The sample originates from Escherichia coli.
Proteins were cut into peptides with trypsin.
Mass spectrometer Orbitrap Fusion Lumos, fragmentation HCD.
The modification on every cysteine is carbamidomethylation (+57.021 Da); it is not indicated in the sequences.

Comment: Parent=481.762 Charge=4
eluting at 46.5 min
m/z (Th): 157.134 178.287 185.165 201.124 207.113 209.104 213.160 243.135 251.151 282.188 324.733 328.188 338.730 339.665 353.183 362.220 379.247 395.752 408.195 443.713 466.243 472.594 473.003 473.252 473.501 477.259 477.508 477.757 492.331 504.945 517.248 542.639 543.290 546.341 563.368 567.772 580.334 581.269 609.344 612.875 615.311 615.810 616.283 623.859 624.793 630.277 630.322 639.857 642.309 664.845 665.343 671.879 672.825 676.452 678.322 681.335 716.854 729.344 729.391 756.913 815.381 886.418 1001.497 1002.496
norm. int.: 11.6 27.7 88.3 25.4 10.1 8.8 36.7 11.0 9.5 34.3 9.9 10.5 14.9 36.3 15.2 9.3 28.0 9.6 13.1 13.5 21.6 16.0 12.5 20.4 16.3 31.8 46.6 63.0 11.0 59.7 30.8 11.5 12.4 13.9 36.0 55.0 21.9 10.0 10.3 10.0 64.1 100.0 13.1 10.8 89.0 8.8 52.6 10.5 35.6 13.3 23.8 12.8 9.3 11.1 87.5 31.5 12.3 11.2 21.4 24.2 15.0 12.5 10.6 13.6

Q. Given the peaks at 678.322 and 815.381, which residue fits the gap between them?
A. The peaks are 137.059 apart, matching histidine (H) with residue mass 137.059.

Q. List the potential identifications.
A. KLHIAINTFAHPDGYAR
Probability: 0.99

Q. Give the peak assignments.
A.
mz,ion
624.793,y11^2+
678.322,y6
477.757,parent-17^4+ iso1
567.772,y10^2+
477.508,parent-17^4+
339.665,y6^2+
563.368,b5
282.188,b5^2+
477.259,parent-18^4+
681.335,y12^2+
517.248,y9^2+
379.247,b3
466.243,y4
815.381,y7
338.730,b6^2+
546.341,b5-17
443.713,y8^2+
616.283,y11-17^2+
408.195,y7^2+
886.418,y8
716.854,y13^2+
676.452,b6
492.331,b4
623.859,b11^2+
581.269,y5
395.752,b7^2+
251.151,internal LH
362.220,b3-17
672.825,y12-17^2+
209.104,internal AH

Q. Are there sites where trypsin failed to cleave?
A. Number missed: 1, directly after K1.